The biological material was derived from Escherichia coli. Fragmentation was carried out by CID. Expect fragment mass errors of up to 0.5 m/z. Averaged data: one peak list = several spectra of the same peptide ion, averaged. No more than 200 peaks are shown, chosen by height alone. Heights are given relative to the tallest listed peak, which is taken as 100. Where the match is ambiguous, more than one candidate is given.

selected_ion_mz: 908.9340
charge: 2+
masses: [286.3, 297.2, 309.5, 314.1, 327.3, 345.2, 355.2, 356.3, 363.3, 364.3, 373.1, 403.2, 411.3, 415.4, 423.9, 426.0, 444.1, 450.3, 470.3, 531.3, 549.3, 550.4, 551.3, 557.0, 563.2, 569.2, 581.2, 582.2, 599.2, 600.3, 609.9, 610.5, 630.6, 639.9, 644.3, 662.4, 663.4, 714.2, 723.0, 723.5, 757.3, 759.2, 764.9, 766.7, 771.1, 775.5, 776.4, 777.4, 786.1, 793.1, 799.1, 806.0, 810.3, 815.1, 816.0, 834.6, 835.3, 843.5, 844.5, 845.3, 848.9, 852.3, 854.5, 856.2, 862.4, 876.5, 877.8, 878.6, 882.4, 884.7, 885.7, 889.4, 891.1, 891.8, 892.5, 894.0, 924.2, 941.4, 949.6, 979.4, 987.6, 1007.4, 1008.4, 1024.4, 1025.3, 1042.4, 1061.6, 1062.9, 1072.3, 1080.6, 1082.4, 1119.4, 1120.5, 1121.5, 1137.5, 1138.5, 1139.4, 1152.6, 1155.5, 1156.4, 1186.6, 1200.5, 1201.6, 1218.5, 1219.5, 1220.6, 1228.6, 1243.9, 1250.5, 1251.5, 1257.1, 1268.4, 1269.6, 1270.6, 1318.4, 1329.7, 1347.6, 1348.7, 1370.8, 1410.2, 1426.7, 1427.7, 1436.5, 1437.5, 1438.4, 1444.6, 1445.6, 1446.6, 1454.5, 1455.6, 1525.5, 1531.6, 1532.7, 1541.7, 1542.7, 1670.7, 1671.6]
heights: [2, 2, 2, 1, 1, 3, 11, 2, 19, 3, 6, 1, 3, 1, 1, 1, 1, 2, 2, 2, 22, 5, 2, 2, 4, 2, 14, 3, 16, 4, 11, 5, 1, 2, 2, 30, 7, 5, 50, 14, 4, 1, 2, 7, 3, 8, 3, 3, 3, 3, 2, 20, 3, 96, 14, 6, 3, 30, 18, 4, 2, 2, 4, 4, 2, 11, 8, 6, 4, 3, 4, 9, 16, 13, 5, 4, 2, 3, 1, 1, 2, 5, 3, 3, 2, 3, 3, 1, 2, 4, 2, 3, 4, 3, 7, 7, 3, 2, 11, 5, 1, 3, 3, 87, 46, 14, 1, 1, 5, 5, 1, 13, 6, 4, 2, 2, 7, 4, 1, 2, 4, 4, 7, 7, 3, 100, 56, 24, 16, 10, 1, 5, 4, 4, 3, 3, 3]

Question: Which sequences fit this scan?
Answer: MGPSPEPNMTILWSEK [99%]

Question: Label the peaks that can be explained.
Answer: b4-H2O (355.2); b4-H2O M+1 (356.3); y3 (363.3); y3 M+1 (364.3); b4 (373.1); y4-H2O (531.3); y4 (549.3); y4 M+1 (550.4); b6-H2O (581.2); b6-H2O M+1 (582.2); b6 (599.2); b6 M+1 (600.3); y10++ (609.9); y5-H2O (644.3); y5 (662.4); y5 M+1 (663.4); y12++ (723.0); y6 (775.5); y6 M+1 (776.4); y14-H2O++ (806.0); b8 (810.3); y14++ (815.1); y15++ (843.5); y7 (876.5); b9 (941.4); y8 (1007.4); y8 M+1 (1008.4); b10-H2O (1024.4); b10 (1042.4); b11-H2O (1137.5); b11 (1155.5); b11 M+1 (1156.4); y10-H2O (1200.5); y10 (1218.5); y10 M+1 (1219.5); b12-H2O (1250.5); b12 (1268.4); b12 M+1 (1269.6); y11 (1347.6); y11 M+1 (1348.7); y12-NH3 (1427.7); y12 (1444.6); y12 M+1 (1445.6); b13 (1454.5); b13 M+1 (1455.6); y13 (1531.6); y13 M+1 (1532.7); b14 (1541.7); b14 M+1 (1542.7); b15 (1670.7); b15 M+1 (1671.6)

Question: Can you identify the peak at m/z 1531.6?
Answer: That peak, m/z 1531.6, is y13: the last 13 residues (SPEPNMTILWSEK), charge 1+.